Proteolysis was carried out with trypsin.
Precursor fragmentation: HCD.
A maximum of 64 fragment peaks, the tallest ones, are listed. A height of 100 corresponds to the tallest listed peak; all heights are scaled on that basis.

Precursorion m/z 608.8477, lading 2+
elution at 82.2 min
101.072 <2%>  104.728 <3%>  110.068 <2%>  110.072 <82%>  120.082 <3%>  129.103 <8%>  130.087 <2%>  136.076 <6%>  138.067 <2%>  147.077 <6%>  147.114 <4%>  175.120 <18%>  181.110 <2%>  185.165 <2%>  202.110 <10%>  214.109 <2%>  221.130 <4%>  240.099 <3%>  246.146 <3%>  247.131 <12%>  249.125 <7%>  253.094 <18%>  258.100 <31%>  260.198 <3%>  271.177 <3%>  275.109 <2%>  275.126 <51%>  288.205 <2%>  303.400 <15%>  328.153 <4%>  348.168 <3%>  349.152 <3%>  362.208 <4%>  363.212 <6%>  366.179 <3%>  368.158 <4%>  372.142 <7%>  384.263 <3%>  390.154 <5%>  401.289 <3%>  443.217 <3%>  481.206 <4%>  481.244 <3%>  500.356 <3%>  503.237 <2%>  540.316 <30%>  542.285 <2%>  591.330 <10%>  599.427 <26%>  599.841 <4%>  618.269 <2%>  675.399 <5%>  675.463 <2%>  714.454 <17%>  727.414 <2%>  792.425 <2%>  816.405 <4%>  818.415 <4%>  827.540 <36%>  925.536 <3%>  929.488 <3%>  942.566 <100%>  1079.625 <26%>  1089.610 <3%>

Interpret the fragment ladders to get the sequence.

Neutral mass 1215.681 Da (precursor m/z 608.8477, 2+).

For the y series, read from the C-terminus and start from water plus a proton (19.018):
y1 175.120: +156.102 = R
y2 288.205: +113.085 = L/I
y3 401.289: +113.084 = L/I
y4 500.356: +99.067 = V
y5 599.427: +99.071 = V
y6 714.454: +115.027 = D
y7 827.540: +113.086 = L/I
y8 942.566: +115.026 = D
y9 1079.625: +137.059 = H
The whole peptide (MH+) lies 137.06 above the last y ion, matching H

Take a proton (1.007) as the start and read the b series from the N-terminus:
b2 275.126: +274.119 = maybe H + H
b3 390.154: +115.028 = D
b4 503.237: +113.083 = L/I
b5 618.269: +115.032 = D
b7 816.405: +198.136 = maybe V + V
b8 929.488: +113.083 = L/I
Gap from the last b ion to MH+ - H2O: 269.19 = a gap (could be L/I + R, in either order)

Spectrum assigned to HHDIDVVLIR (calc. 1215.672 Da). Caveat: nothing in these steps tells L from I.

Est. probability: 99%
Fragment assignments:
m/z 175.120: y1
m/z 288.205: y2
m/z 401.289: y3
m/z 500.356: y4
m/z 599.427: y5
m/z 714.454: y6
m/z 827.540: y7
m/z 942.566: y8
m/z 1079.625: y9
m/z 540.316: y9^2
m/z 275.126: b2
m/z 390.154: b3
m/z 503.237: b4
m/z 618.269: b5
m/z 816.405: b7
m/z 929.488: b8
m/z 271.177: y2-NH3
m/z 384.263: y3-NH3
m/z 925.536: y8-NH3
m/z 372.142: b3-H2O
m/z 247.131: a2
m/z 599.841: p-H2O^2
m/z 253.094: internal HD
m/z 366.179: internal HDI
m/z 443.217: internal DIDV
m/z 481.206: internal HDID
m/z 110.072: imm H